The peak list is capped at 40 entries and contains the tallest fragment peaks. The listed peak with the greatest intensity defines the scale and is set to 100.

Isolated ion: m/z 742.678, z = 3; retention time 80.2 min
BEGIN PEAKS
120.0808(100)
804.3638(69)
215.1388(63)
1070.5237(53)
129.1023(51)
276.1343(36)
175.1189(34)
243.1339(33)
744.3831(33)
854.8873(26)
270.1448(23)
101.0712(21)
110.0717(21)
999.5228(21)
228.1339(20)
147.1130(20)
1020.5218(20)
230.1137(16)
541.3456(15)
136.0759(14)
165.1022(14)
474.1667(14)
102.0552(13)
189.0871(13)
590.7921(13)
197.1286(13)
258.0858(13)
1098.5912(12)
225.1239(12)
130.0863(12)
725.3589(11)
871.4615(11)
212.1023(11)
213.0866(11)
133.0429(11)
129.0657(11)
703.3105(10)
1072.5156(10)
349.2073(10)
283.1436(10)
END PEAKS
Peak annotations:
ion	m/z
imm(Q)	101.0712
a1	102.0552
imm(F)	120.0808
y1-H2O	129.1023
y1-NH3	130.0863
imm(C(cam))	133.0429
y1	147.1130
int NP	212.1023
a2	215.1388
b2-H2O	225.1239
int QT	230.1137
b2	243.1339
int FQ	276.1343
y3	349.2073
int PC(cam)TD	474.1667
y14^2	804.3638
y15^2	854.8873
y9	1020.5218
Interpretation: ELFQTPC(cam)TDNPTTDEKTTK [highly likely, 90%]
Modifications: carbamidomethylation on C7 | Explained intensity: 58% | Cleavages seen: 6 of 18 | Protein match: Proliferation marker protein Ki-67 (MKI67, P46013) | Protein positions: 1837-1855 | Species: Homo sapiens | Stretches of unproven order: E1-L2, F3-Q4, P6-N10, P11-K16

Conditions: In terms of species, the sample is from Homo sapiens. Conditions of this sample: strain: primary erythroid progenitor (CFU-E) cells; material: whole cell lysate; clinical group: healthy donor; treatment: unstimulated, growth factor deprived; method: label-free LC-MS/MS, Q Exactive. The proteins underwent trypsin digestion. Fragmented by HCD.